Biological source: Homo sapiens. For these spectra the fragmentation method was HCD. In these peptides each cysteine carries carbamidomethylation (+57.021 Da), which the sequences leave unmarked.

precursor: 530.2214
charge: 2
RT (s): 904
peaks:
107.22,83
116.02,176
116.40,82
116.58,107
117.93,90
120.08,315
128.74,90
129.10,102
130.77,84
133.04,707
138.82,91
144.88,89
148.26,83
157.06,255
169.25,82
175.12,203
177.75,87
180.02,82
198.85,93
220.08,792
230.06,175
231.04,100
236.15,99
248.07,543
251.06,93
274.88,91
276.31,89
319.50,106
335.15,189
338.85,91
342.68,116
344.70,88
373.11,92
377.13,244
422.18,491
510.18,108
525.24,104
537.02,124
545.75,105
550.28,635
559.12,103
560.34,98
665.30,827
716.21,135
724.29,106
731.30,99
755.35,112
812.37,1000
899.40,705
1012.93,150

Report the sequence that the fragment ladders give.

The 2+ precursor ion, m/z 530.2214, has neutral mass 1058.428 Da.

y-ion ladder, read starting at the C-terminus, from H2O plus a proton (19.018):
y1 175.12: +156.10 = R
y2 335.15: +160.03 = C(+57.02)
y3 422.18: +87.03 = S
y4 550.28: +128.10 = K
y5 665.30: +115.02 = D
y6 812.37: +147.07 = F
y7 899.40: +87.03 = S
Remaining mass between the last y ion and MH+: 160.04 = C(+57.02)

The match is CSFDKSCR (calculated mass 1058.427 Da).

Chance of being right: 0.99
Peak identities:
120.08	immonium F
133.04	a1
175.12	y1
220.08	a2
230.06	b2-18
248.07	b2
335.15	y2
377.13	b3-18
422.18	y3
550.28	y4
665.30	y5
812.37	y6
899.40	y7